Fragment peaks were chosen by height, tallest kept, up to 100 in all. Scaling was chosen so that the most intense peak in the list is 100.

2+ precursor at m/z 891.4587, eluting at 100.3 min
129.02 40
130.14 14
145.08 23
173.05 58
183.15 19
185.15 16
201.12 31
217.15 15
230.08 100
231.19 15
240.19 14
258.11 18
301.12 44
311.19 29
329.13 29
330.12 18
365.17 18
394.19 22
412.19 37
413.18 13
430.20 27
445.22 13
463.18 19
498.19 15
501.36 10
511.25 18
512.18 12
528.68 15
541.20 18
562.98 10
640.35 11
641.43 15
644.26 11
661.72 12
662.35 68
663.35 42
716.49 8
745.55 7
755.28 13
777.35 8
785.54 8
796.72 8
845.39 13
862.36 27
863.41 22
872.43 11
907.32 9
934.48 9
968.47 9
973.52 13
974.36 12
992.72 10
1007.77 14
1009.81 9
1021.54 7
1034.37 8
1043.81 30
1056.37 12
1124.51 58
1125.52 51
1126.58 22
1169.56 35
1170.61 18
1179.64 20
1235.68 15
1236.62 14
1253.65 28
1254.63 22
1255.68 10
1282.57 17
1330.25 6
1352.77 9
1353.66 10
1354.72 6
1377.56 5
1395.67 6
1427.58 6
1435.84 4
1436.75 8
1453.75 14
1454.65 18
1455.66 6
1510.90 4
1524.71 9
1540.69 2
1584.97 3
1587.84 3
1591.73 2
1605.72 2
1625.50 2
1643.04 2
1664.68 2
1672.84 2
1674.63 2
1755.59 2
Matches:
1. TAGVTVEPFW[+31.9898]PSLFAK - likely, 80%
2. something else - long shot, 20%
Precursor neutral mass: 1780.903 Da
Peaks accounted for: y1-18 = 129.02 | a2 = 145.08 | b2 = 173.05 | y2-17 = 201.12 | b3 = 230.08 | a4 = 301.12 | b4-18 = 311.19 | b4 = 329.13 | y3 = 365.17 | b5-18 = 412.19 | b5-18 13C = 413.18 | b5 = 430.20 | a6 = 501.36 | b6-18 = 511.25 | y9^2 = 562.98 | b7-18 = 640.35 | y6-18 = 644.26 | y6 = 662.35 | b8 = 755.28 | y13^2 = 777.35 | y7-18 = 862.36 | y9 = 1124.51 | y9 13C = 1125.52 | y10 = 1253.65 | y10 13C = 1254.63 | y11 = 1352.77 | y12-18 = 1435.84 | y12-17 = 1436.75 | y12 = 1453.75 | y14-18 = 1591.73

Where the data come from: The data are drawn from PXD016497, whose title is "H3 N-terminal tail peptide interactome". Species sampled: Xenopus laevis. Experimental condition: material: egg extract; extract: biotinylated H3.3 N-terminal tail peptide pull-down, streptavidin beads. The protease used was trypsin. Spectra were recorded on Orbitrap Fusion using HCD fragmentation. Expect fragment mass errors of up to 0.5 m/z.